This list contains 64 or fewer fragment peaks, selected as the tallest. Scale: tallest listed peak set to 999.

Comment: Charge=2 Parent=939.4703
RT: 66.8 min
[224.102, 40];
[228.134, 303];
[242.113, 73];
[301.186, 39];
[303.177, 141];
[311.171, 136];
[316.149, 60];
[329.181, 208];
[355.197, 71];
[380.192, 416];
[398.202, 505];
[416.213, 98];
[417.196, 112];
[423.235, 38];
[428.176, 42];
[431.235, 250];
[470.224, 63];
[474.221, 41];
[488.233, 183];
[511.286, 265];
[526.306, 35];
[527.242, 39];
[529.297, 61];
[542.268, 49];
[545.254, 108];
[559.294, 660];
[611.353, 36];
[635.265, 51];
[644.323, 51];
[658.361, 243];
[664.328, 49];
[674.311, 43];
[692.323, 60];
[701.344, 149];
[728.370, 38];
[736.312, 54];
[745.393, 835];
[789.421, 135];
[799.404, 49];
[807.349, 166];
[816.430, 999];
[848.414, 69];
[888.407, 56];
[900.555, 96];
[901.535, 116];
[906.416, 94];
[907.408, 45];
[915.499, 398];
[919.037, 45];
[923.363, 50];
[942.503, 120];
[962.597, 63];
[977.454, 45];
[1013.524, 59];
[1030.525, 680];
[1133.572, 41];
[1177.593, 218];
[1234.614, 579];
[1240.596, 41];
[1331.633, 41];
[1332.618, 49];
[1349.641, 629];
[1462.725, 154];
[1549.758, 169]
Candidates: {"[Carbamyl]-IATSLDGFDVASVQQQR": 0.99}
Precursor error: -1.0 ppm
Bonds covered: 14 of 16
Protein: Perilipin-3 (PLIN3, O60664)
Protein positions: 214-230
Organism: Homo sapiens
Neutral mass: 1876.926 Da
Explained peaks: 816.43 y(7); 745.39 y(6); 1030.53 y(9); 559.29 y(4); 1349.64 y(12); 1234.61 y(11); 398.20 b(4)-H2O; 915.50 y(8); 228.13 b(2); 511.29 b(5)-H2O; 431.24 y(3); 658.36 y(5); 1177.59 y(10); 329.18 b(3); 1549.76 y(14); 1462.73 y(13); 701.34 b(7); 303.18 y(2); 311.17 b(3)-H2O; 417.20 int(TSLD); 416.21 b(4); 848.41 b(8); 529.30 b(5); 316.15 int(SLD); 644.32 b(6); 1332.62 y(12)-NH3; 799.40 y(7)-NH3; 542.27 y(4)-NH3; 1331.63 y(12)-H2O; 301.19 a(3); 728.37 y(6)-NH3

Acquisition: The sample originates from Homo sapiens. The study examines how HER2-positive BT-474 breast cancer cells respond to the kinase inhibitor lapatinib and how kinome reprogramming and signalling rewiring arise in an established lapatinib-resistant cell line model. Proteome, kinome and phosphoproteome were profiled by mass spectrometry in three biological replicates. The proteins had been digested by trypsin. The method of fragmentation was HCD.